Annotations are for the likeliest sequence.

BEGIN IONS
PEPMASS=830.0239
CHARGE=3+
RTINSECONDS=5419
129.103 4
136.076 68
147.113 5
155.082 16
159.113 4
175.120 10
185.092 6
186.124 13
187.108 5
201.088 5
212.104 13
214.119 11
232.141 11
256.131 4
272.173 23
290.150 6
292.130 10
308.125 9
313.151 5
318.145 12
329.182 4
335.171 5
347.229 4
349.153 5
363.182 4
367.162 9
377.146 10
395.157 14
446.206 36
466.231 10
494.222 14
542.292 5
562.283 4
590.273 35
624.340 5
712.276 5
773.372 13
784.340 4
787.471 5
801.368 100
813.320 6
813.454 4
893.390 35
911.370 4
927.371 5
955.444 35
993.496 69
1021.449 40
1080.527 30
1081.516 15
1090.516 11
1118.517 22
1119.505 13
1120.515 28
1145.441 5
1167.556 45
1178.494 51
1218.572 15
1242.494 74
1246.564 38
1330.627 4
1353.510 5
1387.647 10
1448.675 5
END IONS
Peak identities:
mz,ion
175.12,y1 +R
232.14,y2 +G
363.18,y3 +M
712.28,y6 +SDM(ox)
813.32,y7 +T
927.37,y8 +N
1145.44,y10 +SM
1242.49,y11 +P
590.27,b5
801.37,b7 +PN
955.44,b9 +PG
1118.52,b10 +Y
1246.56,b11 +Q
1178.49,y11-CH4SO
784.34,b7-NH3
773.37,a7
1090.52,a10
1218.57,a11
313.15,internal TPN
318.15,internal PGY
349.15,internal GYQ
446.21,internal PGYQ
136.08,Y immonium
Plausible peptides:
* RNSMTPNPGYQPSMNTSDM(ox)MGR (0.55)
* RNSMTPNPGYQPSM(ox)NTSDMMGR (0.25)
* RNSMTPNPGYQPSMNTSDMM(ox)GR (0.15)
These differ only in where the modification sits.
Protein match: AT-rich interactive domain-containing protein 1A (ARID1A, O14497) | Residues: 1202-1223 | Organism: Homo sapiens

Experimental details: The material is from Homo sapiens. Sample conditions: strain: HEK293T; material: cells; method: Q Exactive, data-dependent MS/MS. Proteolysis was carried out with trypsin. Ion dissociation was performed by HCD.